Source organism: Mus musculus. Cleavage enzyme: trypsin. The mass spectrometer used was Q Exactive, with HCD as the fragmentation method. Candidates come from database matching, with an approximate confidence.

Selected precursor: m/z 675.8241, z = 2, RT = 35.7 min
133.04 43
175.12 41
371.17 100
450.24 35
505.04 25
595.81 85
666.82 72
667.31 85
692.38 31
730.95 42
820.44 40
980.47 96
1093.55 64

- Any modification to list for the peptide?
  Yes. Mods: carbamidomethylation on C1, carbamidomethylation on C4 and a diglycine remnant of ubiquitin on K6.

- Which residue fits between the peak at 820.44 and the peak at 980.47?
  Spacing 160.03 -> cysteine (C) with carbamidomethylation, residue mass 160.03.

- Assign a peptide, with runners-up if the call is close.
  C[+57.0215]PLC[+57.0215]QK[+114.0429]FQR
Match probability: 99%

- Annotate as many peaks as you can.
  m/z 133.04: a1
m/z 175.12: y1
m/z 371.17: b3
m/z 450.24: y3
m/z 595.81: y8++
m/z 692.38: y4
m/z 820.44: y5
m/z 980.47: y6
m/z 1093.55: y7

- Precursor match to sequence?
  The calculated value is m/z 675.8239, and the resulting error is +0.3 ppm.

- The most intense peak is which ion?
  m/z 371.17, ion b3, the first 3 residues (CPL), charge 1+.